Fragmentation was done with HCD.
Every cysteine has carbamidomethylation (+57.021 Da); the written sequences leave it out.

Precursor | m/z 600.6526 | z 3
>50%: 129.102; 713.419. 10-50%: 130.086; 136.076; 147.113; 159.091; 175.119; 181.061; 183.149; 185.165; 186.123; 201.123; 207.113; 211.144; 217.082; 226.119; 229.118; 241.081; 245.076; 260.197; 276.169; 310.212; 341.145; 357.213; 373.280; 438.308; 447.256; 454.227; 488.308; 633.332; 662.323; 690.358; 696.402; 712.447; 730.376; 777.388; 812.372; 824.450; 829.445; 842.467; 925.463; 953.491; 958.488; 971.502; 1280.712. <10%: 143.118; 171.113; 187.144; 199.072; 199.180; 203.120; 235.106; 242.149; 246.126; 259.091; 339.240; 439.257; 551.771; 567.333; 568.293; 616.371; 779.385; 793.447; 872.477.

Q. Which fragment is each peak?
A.
m/z 713.419: y_6
m/z 129.102: y_1-H2O
m/z 217.082: a_2
m/z 357.213: y_6++
m/z 730.376: b_6
m/z 245.076: b_2
m/z 488.308: y_4
m/z 147.113: y_1
m/z 829.445: b_7
m/z 971.502: y_8
m/z 130.086: y_1-NH3
m/z 201.123: internal-VE-CO
m/z 183.149: internal-PL-CO
m/z 211.144: internal-PL
m/z 373.280: y_3
m/z 958.488: b_8
m/z 454.227: internal-PQN(deam)L
m/z 226.119: internal-PQ
m/z 260.197: y_2
m/z 824.450: y_7-H2O
m/z 842.467: y_7
m/z 229.118: internal-VE
m/z 953.491: y_8-H2O
m/z 310.212: internal-PLV
m/z 276.169: internal-FK
m/z 241.081: internal-EE-H2O
m/z 1280.712: y_11
m/z 341.145: internal-PQN(deam)
m/z 438.308: internal-KPLV
m/z 439.257: internal-PLVE
m/z 568.293: internal-PLVEE
m/z 616.371: y_5
m/z 259.091: internal-EE
m/z 339.240: internal-KPL
m/z 187.144: y_3++

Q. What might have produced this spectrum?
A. {"DEFKPLVEEPQN(deam)LIK": "98%"}

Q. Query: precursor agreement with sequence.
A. Referenced to the computed m/z of 600.6524, the error is +0.4 ppm.

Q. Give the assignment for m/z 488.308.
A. The peak at m/z 488.308 is y_4: the last 4 residues (NLIK), charge 1+.